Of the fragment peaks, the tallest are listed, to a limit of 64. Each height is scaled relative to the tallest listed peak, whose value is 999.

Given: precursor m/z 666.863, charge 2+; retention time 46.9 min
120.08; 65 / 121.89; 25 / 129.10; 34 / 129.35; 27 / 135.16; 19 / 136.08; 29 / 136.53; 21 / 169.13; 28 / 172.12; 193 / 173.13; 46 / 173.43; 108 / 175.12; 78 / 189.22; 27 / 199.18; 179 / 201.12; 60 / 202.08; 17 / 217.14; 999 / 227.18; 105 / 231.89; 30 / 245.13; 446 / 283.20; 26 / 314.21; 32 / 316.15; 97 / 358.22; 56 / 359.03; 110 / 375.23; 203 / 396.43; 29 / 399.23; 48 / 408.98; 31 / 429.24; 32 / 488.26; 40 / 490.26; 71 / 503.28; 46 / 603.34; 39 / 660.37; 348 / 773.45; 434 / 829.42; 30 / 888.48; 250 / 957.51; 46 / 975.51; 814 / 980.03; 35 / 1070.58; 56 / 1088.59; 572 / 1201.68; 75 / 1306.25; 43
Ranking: {"MLLSDLGLDLSR": "98%"}
Formula: C57H101N15O19S; Theoretical neutral mass: 1331.7119 Da; Measured neutral mass: 1331.711 Da; Order not fixed by the main ion series: L10-S11
Fragment annotation:
- 217.14: a2
- 975.51: y9
- 1088.59: y10
- 245.13: b2
- 773.45: y7
- 660.37: y6
- 888.48: y8
- 375.23: y3
- 199.18: internal-LL-CO
- 227.18: internal-LL
- 316.15: internal-LSD
- 175.12: y1
- 1201.68: y11
- 490.26: y4
- 201.12: internal-LS
- 1070.58: y10-H2O
- 358.22: b3
- 399.23: internal-DLGL
- 173.13: internal-LS-CO
- 957.51: y9-H2O
- 488.26: y9++
- 603.34: y5
- 429.24: internal-LLSD
- 314.21: internal-LLS

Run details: Enzyme used for proteolysis: trypsin. The instrument in this experiment was Orbitrap Fusion; ions were fragmented by HCD.